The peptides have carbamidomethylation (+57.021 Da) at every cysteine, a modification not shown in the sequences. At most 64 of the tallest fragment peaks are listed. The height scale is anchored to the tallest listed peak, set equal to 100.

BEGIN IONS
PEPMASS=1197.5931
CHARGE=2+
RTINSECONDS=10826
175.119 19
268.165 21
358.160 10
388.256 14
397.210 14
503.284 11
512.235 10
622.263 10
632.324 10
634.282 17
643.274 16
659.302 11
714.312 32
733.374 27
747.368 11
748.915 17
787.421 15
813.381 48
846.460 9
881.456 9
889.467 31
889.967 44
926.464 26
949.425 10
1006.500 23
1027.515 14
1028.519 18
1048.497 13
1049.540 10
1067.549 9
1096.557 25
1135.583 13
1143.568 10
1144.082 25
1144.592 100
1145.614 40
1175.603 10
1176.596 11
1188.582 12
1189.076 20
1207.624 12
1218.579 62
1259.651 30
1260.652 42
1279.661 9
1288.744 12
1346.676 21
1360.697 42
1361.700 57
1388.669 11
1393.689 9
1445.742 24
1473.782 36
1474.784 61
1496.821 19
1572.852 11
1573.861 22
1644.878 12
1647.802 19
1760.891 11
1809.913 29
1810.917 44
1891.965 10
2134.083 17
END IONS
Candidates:
  SDFGNIISDVKPDGTLITACDR (very likely, 90%)
Modifications: only the fixed ones
Chemical formula: C101H164N28O37S
Monoisotopic mass: 2393.1533 Da
Error: +7.7 ppm
Cleavages seen: 9 of 21
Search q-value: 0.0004
Observed mass: 2393.172 Da
Stretches of unproven order: S1-D2, F3-I6, S8-D9, P12-D13, G14-I17, T18-D21
Assignments: y1 at 175.119; y5 at 622.263; b6 at 634.282; b7 at 747.368; b9 at 949.425; y9 at 1006.500; b10 at 1048.497; y20^2 at 1096.557; b11 at 1176.596; precursor-H2O^2 at 1188.582; precursor-NH3^2 at 1189.076; y11 at 1218.579; y12 at 1346.676; b13 at 1388.669; y13 at 1445.742; y15 at 1647.802; y16 at 1760.891

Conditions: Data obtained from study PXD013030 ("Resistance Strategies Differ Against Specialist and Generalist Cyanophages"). Experimental condition: organism: Synechococcus; treatment: cyanophage infection. Peptides were generated by digestion with trypsin. Fragmentation: HCD; instrument: Q Exactive.